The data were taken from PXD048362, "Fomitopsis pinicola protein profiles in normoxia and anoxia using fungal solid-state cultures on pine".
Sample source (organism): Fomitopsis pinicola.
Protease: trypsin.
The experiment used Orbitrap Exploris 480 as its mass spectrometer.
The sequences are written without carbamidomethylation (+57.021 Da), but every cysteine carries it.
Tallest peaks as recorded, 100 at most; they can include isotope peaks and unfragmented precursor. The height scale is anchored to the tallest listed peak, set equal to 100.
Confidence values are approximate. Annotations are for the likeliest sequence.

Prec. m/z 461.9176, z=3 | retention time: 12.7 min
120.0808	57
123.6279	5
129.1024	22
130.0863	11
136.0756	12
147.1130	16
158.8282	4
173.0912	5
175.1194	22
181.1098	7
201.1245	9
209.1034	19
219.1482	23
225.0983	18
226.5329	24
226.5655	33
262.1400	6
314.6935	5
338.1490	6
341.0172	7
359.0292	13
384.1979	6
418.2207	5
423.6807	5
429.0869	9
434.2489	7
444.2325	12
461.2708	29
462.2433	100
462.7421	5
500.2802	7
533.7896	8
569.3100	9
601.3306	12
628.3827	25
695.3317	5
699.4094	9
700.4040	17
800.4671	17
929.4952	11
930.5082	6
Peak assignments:
120.0808  immonium F
628.3827  y5
219.1482  a2
129.1024  y1-18
800.4671  y7
147.1130  y1
929.4952  y8
130.0863  y1-17
569.3100  y10^2
699.4094  y6
533.7896  y9^2
338.1490  internal AHE
314.6935  y5^2
Leading candidate: FVAHETAPVREK (confident)
Theoretical neutral mass: 1382.7306 Da; Precursor error: +0.2 ppm; Intensity explained: 35%; Bonds covered: 7 of 11; Neutral mass: 1382.731 Da